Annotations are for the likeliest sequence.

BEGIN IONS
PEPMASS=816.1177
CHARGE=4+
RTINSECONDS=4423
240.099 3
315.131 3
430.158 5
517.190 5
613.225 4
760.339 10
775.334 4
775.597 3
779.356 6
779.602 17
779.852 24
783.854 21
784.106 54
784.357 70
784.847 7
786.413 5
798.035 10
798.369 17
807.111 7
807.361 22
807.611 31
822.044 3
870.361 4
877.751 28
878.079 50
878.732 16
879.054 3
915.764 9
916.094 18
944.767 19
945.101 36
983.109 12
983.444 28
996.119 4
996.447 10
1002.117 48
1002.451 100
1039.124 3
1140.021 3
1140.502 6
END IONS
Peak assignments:
240.099	b2-H2O
315.131	b3
430.158	b4
517.190	b5
613.225	b6-H2O
760.339	y19^3+
783.854	y28^4+
784.106	y28^4+ isotope
784.357	y28^4+ 2nd isotope
798.035	y20^3+
798.369	y20^3+ isotope
870.361	b9
877.751	y23^3+
878.079	y23^3+ isotope
915.764	y24^3+
916.094	y24^3+ isotope
944.767	y25^3+
945.101	y25^3+ isotope
983.109	y26^3+
983.444	b10
1002.117	y27^3+
1002.451	y27^3+ isotope
Sequence: (+42.01)-SQGDSNPAAIPHAAEDIQGDDRWM(+15.99)SQHNR (good, 90%)
PTMs: acetylation on the N-terminus and oxidation on M24
Bonds covered: 8 of 28
Observed mass: 3260.442 Da
Order not fixed by the main ion series: P7-A9, P11-R29

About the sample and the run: Organism: Mus musculus. Proteolysis: trypsin. Setup: LTQ Orbitrap Elite, CID.